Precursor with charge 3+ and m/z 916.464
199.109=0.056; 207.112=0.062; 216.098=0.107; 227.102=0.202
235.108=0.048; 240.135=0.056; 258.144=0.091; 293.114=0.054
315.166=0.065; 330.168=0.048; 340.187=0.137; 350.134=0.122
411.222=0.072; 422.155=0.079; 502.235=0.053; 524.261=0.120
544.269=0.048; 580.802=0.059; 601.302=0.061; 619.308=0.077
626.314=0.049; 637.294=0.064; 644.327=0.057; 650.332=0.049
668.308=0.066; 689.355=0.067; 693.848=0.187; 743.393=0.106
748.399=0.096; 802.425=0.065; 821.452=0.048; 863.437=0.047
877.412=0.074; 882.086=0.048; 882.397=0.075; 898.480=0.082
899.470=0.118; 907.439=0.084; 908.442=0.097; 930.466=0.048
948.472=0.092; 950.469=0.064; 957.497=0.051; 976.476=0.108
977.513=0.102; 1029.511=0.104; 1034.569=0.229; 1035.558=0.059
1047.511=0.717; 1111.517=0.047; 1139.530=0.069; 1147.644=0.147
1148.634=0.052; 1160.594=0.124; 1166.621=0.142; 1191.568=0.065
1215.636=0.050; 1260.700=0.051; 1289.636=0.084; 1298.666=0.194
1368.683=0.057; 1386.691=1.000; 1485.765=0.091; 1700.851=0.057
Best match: GLSFDVSLEVSQVPELPSDTHVYTK, near certain
PTMs: none
Bonds covered: 12 of 24
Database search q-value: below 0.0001
From protein: Polymeric immunoglobulin receptor (Pigr, O70570)
Observed mass: 2746.370 Da
Order taken from the database: G1-S3, F4-V6, S7-E9, V10-Q12, T20-V22, Y23-K25
Peak assignments:
199.109=0.056 (PE-CO internal); 207.112=0.062 (SF-CO internal); 216.098=0.107 (SQ internal); 227.102=0.202 (PE internal)
235.108=0.048 (SF internal); 240.135=0.056 (b3-H2O); 258.144=0.091 (b3); 293.114=0.054 (?)
315.166=0.065 (VSQ internal); 330.168=0.048 (SLE internal); 340.187=0.137 (PEL internal); 350.134=0.122 (SFD internal)
411.222=0.072 (y3); 422.155=0.079 (?); 502.235=0.053 (b5-H2O); 524.261=0.120 (y9^2)
544.269=0.048 (?); 580.802=0.059 (y10^2); 601.302=0.061 (b6-H2O); 619.308=0.077 (b6)
626.314=0.049 (?); 637.294=0.064 (PSDTHV internal); 644.327=0.057 (?); 650.332=0.049 (?)
668.308=0.066 (?); 689.355=0.067 (?); 693.848=0.187 (y12^2); 743.393=0.106 (y13^2)
748.399=0.096 (y6); 802.425=0.065 (?); 821.452=0.048 (?); 863.437=0.047 (y7)
877.412=0.074 (?); 882.086=0.048 (?); 882.397=0.075 (?); 898.480=0.082 (?)
899.470=0.118 (?); 907.439=0.084 (?); 908.442=0.097 (?); 930.466=0.048 (b9-H2O)
948.472=0.092 (b9); 950.469=0.064 (y8); 957.497=0.051 (?); 976.476=0.108 (?)
977.513=0.102 (?); 1029.511=0.104 (b10-H2O); 1034.569=0.229 (?); 1035.558=0.059 (?)
1047.511=0.717 (y9); 1111.517=0.047 (?); 1139.530=0.069 (?); 1147.644=0.147 (?)
1148.634=0.052 (?); 1160.594=0.124 (y10); 1166.621=0.142 (?); 1191.568=0.065 (?)
1215.636=0.050 (?); 1260.700=0.051 (?); 1289.636=0.084 (y11); 1298.666=0.194 (?)
1368.683=0.057 (y12-H2O); 1386.691=1.000 (y12); 1485.765=0.091 (y13); 1700.851=0.057 (b16)

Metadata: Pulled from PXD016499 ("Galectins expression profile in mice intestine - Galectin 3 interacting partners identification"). The sample was obtained from Mus musculus. The proteins were cleaved with trypsin. The data were collected using HCD fragmentation.